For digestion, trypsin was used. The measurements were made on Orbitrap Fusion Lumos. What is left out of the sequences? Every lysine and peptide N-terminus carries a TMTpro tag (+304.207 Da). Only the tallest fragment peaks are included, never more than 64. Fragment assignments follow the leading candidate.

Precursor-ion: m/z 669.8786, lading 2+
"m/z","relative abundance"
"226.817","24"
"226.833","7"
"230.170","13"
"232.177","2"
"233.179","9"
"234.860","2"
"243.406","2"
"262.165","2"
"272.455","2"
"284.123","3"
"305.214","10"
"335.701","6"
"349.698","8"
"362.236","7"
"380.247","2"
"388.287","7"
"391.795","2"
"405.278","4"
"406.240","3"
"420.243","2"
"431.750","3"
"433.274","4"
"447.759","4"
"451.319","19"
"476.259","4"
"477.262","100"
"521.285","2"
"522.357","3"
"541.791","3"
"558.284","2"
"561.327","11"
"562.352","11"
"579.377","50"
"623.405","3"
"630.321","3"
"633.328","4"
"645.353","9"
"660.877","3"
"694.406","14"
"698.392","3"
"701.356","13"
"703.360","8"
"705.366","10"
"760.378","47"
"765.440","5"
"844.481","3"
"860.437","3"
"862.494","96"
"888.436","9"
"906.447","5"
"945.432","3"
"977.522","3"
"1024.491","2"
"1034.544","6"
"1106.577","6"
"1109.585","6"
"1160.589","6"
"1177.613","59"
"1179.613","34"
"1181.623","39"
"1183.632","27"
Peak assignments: 451.32 y1; 579.38 y2; 694.41 y3; 765.44 y4; 862.49 y5; 431.75 y5 2+; 977.52 y6; 362.24 b1; 477.26 b2; 645.35 b4; 760.38 b5; 888.44 b6; 562.35 y2-NH3; 844.48 y5-H2O; 860.44 a6; 660.88 p-H2O 2+; 284.12 internal DPA; 305.21 whole tag
ID: GDPADQK 0.99
Formula: C45[13C]14H97N11[15N]4O19
Theoretical neutral mass: 1337.7436 Da
Precursor mass error: -0.7 ppm
Backbone bonds with an ion: 6 of 6